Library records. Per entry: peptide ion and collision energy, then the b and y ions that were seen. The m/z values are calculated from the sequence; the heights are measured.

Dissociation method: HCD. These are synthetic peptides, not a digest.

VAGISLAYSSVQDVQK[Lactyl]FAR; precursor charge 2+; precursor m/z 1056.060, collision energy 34
BEGIN PEAKS
171.113 (22.0) b2
175.119 (32.4) y1
228.134 (47.2) b3
246.156 (9.1) y2
341.218 (5.8) b4
393.224 (15.5) y3
428.250 (13.3) b5
541.334 (4.9) b6
593.341 (10.5) y4
612.372 (4.3) b7
721.399 (21.4) y5
820.468 (52.4) y6
935.495 (19.4) y7
1063.553 (42.7) y8
1162.621 (25.8) y9
1249.654 (48.6) y10
1336.686 (100.0) y11
1499.749 (84.4) y12
1570.786 (63.3) y13
1683.870 (15.8) y14
1770.902 (23.5) y15
END PEAKS

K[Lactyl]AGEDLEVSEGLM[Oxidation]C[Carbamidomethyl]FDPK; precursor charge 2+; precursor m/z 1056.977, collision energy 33
BEGIN PEAKS
147.113 (31.6) y1
244.166 (100.0) y2
272.160 (14.1) b2
329.182 (31.6) b3
573.251 (17.7) b5
END PEAKS

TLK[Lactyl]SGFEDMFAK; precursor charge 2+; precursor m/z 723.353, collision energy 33
BEGIN PEAKS
147.113 (21.6) y1
215.139 (23.3) b2
218.150 (21.3) y2
365.218 (28.0) y3
415.255 (30.1) b3
496.259 (28.3) y4
502.287 (2.3) b4
611.286 (18.6) y5
616.287 (7.2) y10(2+)
740.328 (12.1) y6
887.397 (12.8) y7
944.418 (45.0) y8
1031.450 (100.0) y9
1231.566 (47.3) y10
END PEAKS

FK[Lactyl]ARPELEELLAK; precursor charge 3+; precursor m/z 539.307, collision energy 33
BEGIN PEAKS
147.113 (39.5) y1
218.150 (36.0) y2
288.169 (6.5) b4(2+)
331.234 (10.4) y3
348.192 (12.6) b2
401.216 (4.3) b6(2+)
419.229 (2.4) b3
444.318 (6.4) y4
457.758 (4.1) b7(2+)
521.295 (2.9) y9(2+)
522.280 (12.9) b8(2+)
573.361 (43.1) y5
575.330 (4.7) b4
586.801 (26.7) b9(2+)
599.346 (5.4) y10(2+)
634.864 (91.5) y11(2+)
643.343 (4.2) b10(2+)
702.403 (6.1) y6
734.922 (47.4) y12(2+)
801.425 (9.7) b6
815.487 (100.0) y7
914.509 (3.9) b7
944.530 (1.3) y8
1041.583 (6.2) y9
1043.552 (8.0) b8
1172.595 (26.9) b9
1285.679 (11.6) b10
END PEAKS

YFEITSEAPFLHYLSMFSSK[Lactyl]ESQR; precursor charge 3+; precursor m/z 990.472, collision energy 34
BEGIN PEAKS
175.119 (41.3) y1
311.139 (100.0) b2
390.210 (19.5) y3
440.182 (61.4) b3
719.368 (9.0) y5
806.400 (11.4) y6
836.393 (20.9) y13(2+)
893.432 (38.3) y7
1014.996 (20.3) y16(2+)
1040.501 (33.7) y8
1050.515 (27.8) y17(2+)
1158.552 (16.2) y19(2+)
1171.541 (26.9) y9
1209.076 (23.9) y20(2+)
1258.573 (65.2) y10
1265.618 (18.6) y21(2+)
1371.657 (50.8) y11
1534.721 (57.0) y12
1671.780 (31.6) y13
END PEAKS

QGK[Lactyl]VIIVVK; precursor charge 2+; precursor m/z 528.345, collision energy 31
BEGIN PEAKS
147.113 (100.0) y1
186.087 (14.7) b2
246.181 (43.5) y2
286.213 (1.8) y5(2+)
335.747 (1.1) y6(2+)
345.250 (44.5) y3
386.203 (12.5) b3
435.805 (9.3) y7(2+)
455.292 (1.5) b8(2+)
458.334 (35.4) y4
485.272 (12.0) b4
571.418 (54.4) y5
598.356 (2.9) b5
670.486 (37.7) y6
711.440 (3.9) b6
810.508 (2.7) b7
870.602 (4.2) y7
927.624 (8.9) y8
END PEAKS

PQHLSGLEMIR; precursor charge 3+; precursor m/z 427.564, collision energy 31
BEGIN PEAKS
175.119 (99.3) y1
210.125 (3.1) y3(2+)
226.119 (7.6) b2
238.634 (6.3) b4(2+)
282.150 (26.2) b5(2+)
288.203 (38.9) y2
310.661 (33.9) b6(2+)
363.178 (45.4) b3
367.203 (9.0) b7(2+)
419.243 (89.0) y3
431.725 (5.8) b8(2+)
459.758 (10.3) y8(2+)
476.262 (5.7) b4
548.286 (100.0) y4
553.787 (9.7) b10(2+)
563.294 (0.8) b5
620.315 (47.6) b6
661.370 (16.2) y5
718.392 (37.2) y6
733.399 (5.0) b7
805.424 (35.3) y7
862.442 (10.3) b8
918.508 (14.3) y8
993.482 (1.7) b9
END PEAKS

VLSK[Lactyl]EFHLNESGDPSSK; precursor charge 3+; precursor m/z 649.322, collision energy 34
BEGIN PEAKS
147.113 (8.0) y1
213.160 (18.8) b2
234.145 (16.0) y2
300.192 (2.6) b3
321.177 (8.0) y3
418.230 (100.0) y4
533.257 (1.8) y5
585.773 (6.3) y11(2+)
590.278 (4.8) y6
659.307 (3.3) y12(2+)
677.310 (8.8) y7
723.828 (3.1) y13(2+)
806.353 (5.8) y8
823.886 (6.5) y14(2+)
867.402 (36.1) y15(2+)
920.396 (16.6) y9
923.945 (7.0) y16(2+)
1033.480 (14.5) y10
1170.539 (9.4) y11
1446.650 (4.4) y13
END PEAKS

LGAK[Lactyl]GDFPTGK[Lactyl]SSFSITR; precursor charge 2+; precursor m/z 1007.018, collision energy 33
BEGIN PEAKS
171.113 (6.3) b2
175.119 (6.3) y1
242.150 (3.9) b3
276.167 (7.2) y2
389.251 (2.4) y3
442.266 (6.4) b4
476.283 (7.5) y4
499.287 (3.5) b5
614.314 (6.8) b6
623.351 (5.0) y5
626.830 (4.4) y11(2+)
700.364 (2.2) y12(2+)
710.383 (7.5) y6
761.383 (3.2) b7
797.415 (18.1) y7
886.447 (0.9) y15(2+)
959.483 (0.7) b9
997.531 (5.6) y8
1054.553 (16.6) y9
1155.600 (10.8) y10
1216.621 (1.3) b11
1252.653 (100.0) y11
1399.722 (29.1) y12
1514.749 (8.8) y13
1571.770 (27.5) y14
1771.886 (1.4) y15
END PEAKS

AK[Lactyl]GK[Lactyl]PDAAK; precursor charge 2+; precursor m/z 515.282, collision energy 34
BEGIN PEAKS
147.113 (8.0) y1
218.150 (6.2) y2
265.153 (0.1) b4(2+)
272.160 (25.4) b2
289.187 (16.0) y3
313.679 (0.1) b5(2+)
329.182 (7.6) b3
351.195 (0.3) y6(2+)
371.193 (1.0) b6(2+)
379.706 (0.2) y7(2+)
404.214 (2.7) y4
406.711 (0.2) b7(2+)
479.764 (18.8) y8(2+)
501.267 (78.9) y5
529.298 (4.2) b4
626.351 (0.2) b5
701.383 (7.4) y6
741.378 (2.0) b6
758.404 (100.0) y7
812.415 (1.7) b7
883.452 (0.4) b8
958.520 (3.0) y8
END PEAKS

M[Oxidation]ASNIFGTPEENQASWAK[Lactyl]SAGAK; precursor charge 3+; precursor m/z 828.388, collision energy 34
BEGIN PEAKS
147.113 (46.8) y1
218.150 (12.9) y2
219.080 (33.3) b2
275.171 (41.2) y3
306.112 (9.7) b3
346.208 (20.1) y4
420.155 (24.9) b4
433.241 (60.7) y5
533.239 (43.8) b5
633.357 (52.7) y6
680.307 (11.5) b6
704.394 (63.2) y7
823.394 (23.3) y15(2+)
838.376 (30.8) b8
890.473 (45.2) y8
977.505 (100.0) y9
1048.542 (61.2) y10
END PEAKS